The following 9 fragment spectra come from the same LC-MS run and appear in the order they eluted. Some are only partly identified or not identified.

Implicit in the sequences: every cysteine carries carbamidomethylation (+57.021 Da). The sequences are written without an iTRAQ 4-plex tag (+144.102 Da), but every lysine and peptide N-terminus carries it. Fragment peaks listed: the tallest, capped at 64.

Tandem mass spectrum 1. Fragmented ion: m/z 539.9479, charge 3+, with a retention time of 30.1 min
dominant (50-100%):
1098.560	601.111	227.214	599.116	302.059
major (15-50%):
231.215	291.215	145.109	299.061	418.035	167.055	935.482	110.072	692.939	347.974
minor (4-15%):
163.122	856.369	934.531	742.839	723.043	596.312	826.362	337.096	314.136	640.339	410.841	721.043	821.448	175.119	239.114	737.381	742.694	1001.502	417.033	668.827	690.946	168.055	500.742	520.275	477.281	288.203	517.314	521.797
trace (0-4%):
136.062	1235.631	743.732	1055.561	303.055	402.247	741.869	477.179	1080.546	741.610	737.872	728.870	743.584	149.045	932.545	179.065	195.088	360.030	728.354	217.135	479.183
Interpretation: HTHPFVDTPEK, carrying a sodium ion in place of a proton (+21.982 Da) at an undetermined site
Match probability: 90%
Protein match: Putative phosphoenolpyruvate synthase regulatory protein (NGO_0202, Q5FA32)
Annotation:
1098.56  y8
291.22  y1
145.11  intact tag
110.07  imm(H)
1001.50  y7
668.83  y10(2+)
500.74  b7(2+)
520.28  b3
517.31  y3
1235.63  y9
402.25  y2-H2O
1080.55  y8-H2O

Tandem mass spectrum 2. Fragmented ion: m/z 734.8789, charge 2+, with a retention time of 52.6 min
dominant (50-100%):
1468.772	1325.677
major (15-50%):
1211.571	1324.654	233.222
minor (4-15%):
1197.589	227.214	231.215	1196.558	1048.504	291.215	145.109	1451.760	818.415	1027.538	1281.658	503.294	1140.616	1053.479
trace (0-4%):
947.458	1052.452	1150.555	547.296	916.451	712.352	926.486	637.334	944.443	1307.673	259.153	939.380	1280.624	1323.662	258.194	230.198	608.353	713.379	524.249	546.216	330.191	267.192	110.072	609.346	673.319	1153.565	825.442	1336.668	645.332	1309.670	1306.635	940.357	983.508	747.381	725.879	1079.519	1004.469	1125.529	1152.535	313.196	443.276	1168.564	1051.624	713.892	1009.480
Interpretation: LYTEAAEYAK plus a sodium ion in place of a proton (+21.982 Da), site not determined
Match probability: 40%
Alternative assignments: something else - 60%
Annotation:
1211.57  y9
1048.50  y8
291.22  y1
145.11  intact tag
818.42  y6
947.46  y7
916.45  a7
944.44  b7
258.19  b1
230.20  a1
747.38  y5
725.88  precursor-H2O(2+)

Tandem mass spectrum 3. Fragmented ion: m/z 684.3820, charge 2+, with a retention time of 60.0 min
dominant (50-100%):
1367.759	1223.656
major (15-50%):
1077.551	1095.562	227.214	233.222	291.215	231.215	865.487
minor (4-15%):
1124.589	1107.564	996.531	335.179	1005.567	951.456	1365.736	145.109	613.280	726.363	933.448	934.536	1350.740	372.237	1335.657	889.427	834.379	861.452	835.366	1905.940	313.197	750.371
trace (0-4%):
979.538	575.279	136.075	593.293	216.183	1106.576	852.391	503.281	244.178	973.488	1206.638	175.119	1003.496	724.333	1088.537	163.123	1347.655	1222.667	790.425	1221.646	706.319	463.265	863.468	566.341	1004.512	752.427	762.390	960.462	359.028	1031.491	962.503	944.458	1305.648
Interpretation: VQMPINLDK plus a sodium ion in place of a proton (+21.982 Da), site not determined
Match probability: 90%
Protein match: Adhesin (E8M63_05665, A0A4T9UDA3)
Annotation:
1367.76  precursor
1077.55  b8
291.22  y1
865.49  y6
1124.59  y8
1107.56  y8-NH3
996.53  y7
145.11  intact tag
372.24  b2
575.28  internal-PINLD[+21.9819]
216.18  a1
1106.58  y8-H2O
503.28  b3
244.18  b1

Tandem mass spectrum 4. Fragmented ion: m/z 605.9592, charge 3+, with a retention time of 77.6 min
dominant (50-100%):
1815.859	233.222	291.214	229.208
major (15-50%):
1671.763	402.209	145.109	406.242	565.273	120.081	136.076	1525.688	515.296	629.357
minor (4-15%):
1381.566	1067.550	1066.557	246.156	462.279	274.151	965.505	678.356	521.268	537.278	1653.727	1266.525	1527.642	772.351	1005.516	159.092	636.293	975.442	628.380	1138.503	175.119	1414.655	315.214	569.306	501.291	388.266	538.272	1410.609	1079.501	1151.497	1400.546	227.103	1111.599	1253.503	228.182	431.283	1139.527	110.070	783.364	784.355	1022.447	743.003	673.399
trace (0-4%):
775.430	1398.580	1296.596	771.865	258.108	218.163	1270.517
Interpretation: unknown

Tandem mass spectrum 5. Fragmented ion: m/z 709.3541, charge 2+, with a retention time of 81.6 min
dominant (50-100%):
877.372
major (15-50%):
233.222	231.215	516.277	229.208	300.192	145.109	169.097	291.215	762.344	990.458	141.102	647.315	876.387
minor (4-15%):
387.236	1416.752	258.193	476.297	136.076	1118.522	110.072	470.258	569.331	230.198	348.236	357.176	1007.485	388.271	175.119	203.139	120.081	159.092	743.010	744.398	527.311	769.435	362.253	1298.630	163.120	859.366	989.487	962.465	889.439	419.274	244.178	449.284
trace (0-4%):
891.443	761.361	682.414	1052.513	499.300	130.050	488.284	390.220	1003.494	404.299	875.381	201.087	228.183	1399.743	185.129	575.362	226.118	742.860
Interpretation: IEEMN[+0.9840]DLQPAL
Match probability: 98%
Bonds covered: 9 of 10
Residues the ladder does not order: A10-L11
Annotation:
877.37  b6
516.28  b3
300.19  y3
145.11  intact tag
762.34  b5
990.46  b7
647.32  b4
387.24  b2
258.19  b1
1118.52  b8
230.20  a1
357.18  internal-DLQ
203.14  y2
859.37  b6-H2O
962.47  a7
488.28  a3
185.13  y2-H2O

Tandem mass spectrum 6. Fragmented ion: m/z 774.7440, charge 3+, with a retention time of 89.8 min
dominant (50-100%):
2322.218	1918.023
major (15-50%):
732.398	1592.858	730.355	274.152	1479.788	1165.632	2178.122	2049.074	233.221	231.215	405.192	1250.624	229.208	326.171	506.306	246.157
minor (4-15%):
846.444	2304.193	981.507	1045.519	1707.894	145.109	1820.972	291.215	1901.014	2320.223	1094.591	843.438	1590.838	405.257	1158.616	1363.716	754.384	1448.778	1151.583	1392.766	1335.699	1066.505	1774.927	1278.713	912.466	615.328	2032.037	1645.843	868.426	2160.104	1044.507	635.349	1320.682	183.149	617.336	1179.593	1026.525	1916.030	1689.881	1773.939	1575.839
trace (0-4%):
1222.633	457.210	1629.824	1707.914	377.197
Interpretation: no peptide assigned

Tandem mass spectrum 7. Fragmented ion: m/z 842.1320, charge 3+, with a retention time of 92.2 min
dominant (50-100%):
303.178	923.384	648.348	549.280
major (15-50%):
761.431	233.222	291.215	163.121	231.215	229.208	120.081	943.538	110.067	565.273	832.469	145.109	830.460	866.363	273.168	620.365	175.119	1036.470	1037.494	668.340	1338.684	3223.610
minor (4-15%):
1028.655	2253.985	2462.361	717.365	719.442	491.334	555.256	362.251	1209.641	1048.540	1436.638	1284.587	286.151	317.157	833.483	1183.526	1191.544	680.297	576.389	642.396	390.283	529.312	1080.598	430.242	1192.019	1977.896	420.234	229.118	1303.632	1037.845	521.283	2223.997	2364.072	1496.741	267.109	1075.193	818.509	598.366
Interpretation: QSLFN[-17.0265]LLHEEASPLVVETVK
Match probability: 70%
Alternative assignments: something else - 30%
Annotation:
291.22  y1
120.08  imm(F)
943.54  b7
145.11  intact tag
830.46  b6
273.17  b1
1338.68  b10
1028.66  y8
717.37  b5
719.44  y5
491.33  y3
1209.64  b9
390.28  y2
1080.60  b8
1496.74  b12
818.51  y6

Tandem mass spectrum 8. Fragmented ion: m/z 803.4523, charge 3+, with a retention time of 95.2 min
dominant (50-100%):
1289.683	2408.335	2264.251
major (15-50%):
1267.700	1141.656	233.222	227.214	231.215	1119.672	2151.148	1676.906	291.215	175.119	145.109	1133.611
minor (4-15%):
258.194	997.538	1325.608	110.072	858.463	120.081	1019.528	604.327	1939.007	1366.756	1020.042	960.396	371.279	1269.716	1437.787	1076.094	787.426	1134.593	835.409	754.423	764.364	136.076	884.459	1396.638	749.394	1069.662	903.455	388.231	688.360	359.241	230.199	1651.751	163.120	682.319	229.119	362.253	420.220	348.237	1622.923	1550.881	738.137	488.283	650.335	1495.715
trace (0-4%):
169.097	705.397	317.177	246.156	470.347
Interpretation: LIVFDKDPQAIAVAEELAR plus a sodium ion in place of a proton (+21.982 Da), site not determined
Match probability: 90%
Protein match: Ribosomal RNA small subunit methyltransferase H (rsmH, Q5F6K7)
Annotation:
2408.34  precursor
1267.70  y12
1141.66  b7
2151.15  y18
1676.91  y14
175.12  y1
145.11  intact tag
258.19  b1
858.46  y8
120.08  imm(F)
1019.53  y17(2+)
1939.01  y16
1366.76  b9
371.28  b2
1437.79  b10
1076.09  y18(2+)
787.43  y7
688.36  y6
359.24  y3
230.20  a1
1550.88  b11
488.28  y4
246.16  y2
470.35  b3

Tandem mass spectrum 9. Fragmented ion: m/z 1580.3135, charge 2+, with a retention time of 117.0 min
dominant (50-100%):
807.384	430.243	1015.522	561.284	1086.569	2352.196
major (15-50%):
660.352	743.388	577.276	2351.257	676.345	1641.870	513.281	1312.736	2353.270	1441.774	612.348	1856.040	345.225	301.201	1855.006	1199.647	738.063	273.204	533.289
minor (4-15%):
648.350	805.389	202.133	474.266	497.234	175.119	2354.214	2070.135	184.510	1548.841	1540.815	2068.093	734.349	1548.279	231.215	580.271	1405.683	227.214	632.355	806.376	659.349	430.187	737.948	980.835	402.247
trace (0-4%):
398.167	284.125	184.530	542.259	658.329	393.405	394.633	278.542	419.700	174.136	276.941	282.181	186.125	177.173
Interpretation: GVEMVM[+15.9949]PGEN[+0.9840]VTITVELIAPIAMEEGLR
Match probability: 40%
Alternative assignments: GVEMVM[+15.9949]PGENVTITVELIAPIAMEEGLR isolated at M+1 - 30%; GVEM[+15.9949]VMPGENVTITVELIAPIAMEEGLR isolated at M+1 - 20%
Annotation (top candidate):
807.38  b6
430.24  b3
1015.52  y9
561.28  b4
1086.57  y10
660.35  b5
743.39  b6-CH4SO
1641.87  y15
1312.74  y12
2353.27  y22
1441.77  y13
1856.04  y17
345.23  y3
301.20  b2
1199.65  y11
273.20  a2
533.29  a4
805.39  y7
202.13  b1
474.27  y4
175.12  y1
2070.14  y19
1540.82  y14
734.35  y6
632.36  a5
402.25  a3
284.13  internal-PGE
174.14  a1
282.18  internal-IAP

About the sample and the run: The sample was sourced from Neisseria gonorrhoeae. The study compares the whole-cell proteomes of three extended-spectrum cephalosporin-resistant Neisseria gonorrhoeae clinical isolates with the susceptible reference strain ATCC 49226 to explore resistance mechanisms. All four strains were labelled with iTRAQ 4plex, mixed, and fractionated by high-pH reversed-phase chromatography before low-pH nano-LC-MS/MS. Sample conditions: material: cells; medium: GC agar; time: 20 h growth; extract: whole-cell lysate, tryptic peptides; itraq channels: reference strain ATCC 49226 (114) and three cephalosporin-resistant clinical isolates (115, 116, 117). Digestion of the proteins employed trypsin. Instrument = Q Exactive.